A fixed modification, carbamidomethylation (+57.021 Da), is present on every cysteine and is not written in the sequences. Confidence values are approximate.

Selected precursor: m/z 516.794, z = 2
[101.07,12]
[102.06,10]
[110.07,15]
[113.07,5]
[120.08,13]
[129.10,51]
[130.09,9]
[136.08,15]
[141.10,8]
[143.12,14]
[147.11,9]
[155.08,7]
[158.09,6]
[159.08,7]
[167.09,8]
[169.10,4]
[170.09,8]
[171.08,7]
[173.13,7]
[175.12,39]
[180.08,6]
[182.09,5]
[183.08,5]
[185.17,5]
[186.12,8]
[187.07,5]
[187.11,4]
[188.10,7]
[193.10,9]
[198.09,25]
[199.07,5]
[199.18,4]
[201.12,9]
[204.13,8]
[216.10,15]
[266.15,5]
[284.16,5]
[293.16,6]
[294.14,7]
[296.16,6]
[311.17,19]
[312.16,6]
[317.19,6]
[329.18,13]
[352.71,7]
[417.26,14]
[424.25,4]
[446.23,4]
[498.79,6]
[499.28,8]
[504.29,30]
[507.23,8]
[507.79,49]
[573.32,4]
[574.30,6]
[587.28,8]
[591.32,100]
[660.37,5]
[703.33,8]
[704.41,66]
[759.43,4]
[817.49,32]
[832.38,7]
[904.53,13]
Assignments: 101.07 a1+; 158.09 y1-NH3+; 173.13 internal-SI-CO; 175.12 y1+; 186.12 internal-GK; 188.10 a2+; 198.09 b2-H2O+; 199.07 b2-NH3+; 201.12 internal-SI; 216.10 b2+; 296.16 y6++; 311.17 b3-H2O+; 312.16 b3-NH3+; 329.18 b3+; 352.71 y7++; 417.26 y4+; 424.25 b4-H2O+; 504.29 y5+; 507.79 parent-H2O++; 573.32 y6-H2O+; 574.30 y6-NH3+; 591.32 y6+; 704.41 y7+; 817.49 y8+; 904.53 y9+
Best hit: QSILSSGGKR (very high, 99%)
Modified residues: none; Calculated mass: 1031.5724 Da; Share of listed intensity explained: 61%; Protein match: GM2 activator protein (GM2A, Q3S4D6); Residues the ladder does not order: G7-K9

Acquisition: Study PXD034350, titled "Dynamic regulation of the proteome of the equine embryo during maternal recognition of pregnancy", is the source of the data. The sample comes from Equus caballus. Embryo samples concentrated on 10K Amicon filters, short SDS-PAGE, in-gel reduction, alkylation, LysC and trypsin digestion; nano-LC on a 50 cm C18 EasySpray column coupled to a Q Exactive HF-X, data-dependent acquisition, MaxQuant analysis. Experimental condition: material: embryo (conceptus). The protease here was trypsin. The fragmentation method was HCD.